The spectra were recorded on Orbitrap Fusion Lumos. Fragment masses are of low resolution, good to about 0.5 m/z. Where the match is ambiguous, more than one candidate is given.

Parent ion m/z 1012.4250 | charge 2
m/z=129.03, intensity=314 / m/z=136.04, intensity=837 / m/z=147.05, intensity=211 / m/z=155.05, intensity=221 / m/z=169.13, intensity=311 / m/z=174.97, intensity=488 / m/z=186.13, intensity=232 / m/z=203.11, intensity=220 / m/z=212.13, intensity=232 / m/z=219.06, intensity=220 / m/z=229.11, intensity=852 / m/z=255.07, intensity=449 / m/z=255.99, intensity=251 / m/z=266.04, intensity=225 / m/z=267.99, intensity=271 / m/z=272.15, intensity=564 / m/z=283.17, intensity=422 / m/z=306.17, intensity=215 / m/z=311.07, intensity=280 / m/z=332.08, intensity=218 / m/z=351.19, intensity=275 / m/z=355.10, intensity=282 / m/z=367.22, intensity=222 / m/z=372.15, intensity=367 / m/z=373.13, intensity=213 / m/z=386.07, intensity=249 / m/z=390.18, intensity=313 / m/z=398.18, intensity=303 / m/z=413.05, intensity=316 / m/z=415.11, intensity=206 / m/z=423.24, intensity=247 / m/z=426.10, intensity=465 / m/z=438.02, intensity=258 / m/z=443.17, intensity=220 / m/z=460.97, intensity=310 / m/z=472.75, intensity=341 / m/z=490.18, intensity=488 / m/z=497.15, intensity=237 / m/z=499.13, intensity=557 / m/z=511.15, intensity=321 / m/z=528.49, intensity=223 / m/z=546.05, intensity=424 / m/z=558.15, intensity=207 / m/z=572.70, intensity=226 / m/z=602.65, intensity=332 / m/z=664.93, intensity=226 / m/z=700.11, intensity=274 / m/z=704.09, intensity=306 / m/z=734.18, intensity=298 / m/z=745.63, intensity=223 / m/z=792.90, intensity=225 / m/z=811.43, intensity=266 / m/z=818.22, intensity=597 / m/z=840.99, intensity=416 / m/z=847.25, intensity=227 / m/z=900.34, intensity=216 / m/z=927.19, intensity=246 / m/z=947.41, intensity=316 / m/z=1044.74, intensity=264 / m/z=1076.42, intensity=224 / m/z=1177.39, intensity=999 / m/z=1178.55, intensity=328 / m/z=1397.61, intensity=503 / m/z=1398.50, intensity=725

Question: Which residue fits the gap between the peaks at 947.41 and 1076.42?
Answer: Observed 129.01, residue mass 129.04, matched to glutamate (E).

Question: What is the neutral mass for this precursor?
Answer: From (m/z − 1.00728) × 2 we get 2022.835 Da.

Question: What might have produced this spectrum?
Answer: LDCS[Phospho]QGYTEENTIFAPR, 95%

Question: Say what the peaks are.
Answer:
136.04 → imm(Y)
174.97 → y1
229.11 → b2
272.15 → y2
332.08 → b3
490.18 → y4
499.13 → b4
704.09 → y6
818.22 → y7
847.25 → b7
947.41 → y8
1076.42 → y9
1177.39 → y10
1178.55 → y10 M+1
1397.61 → y12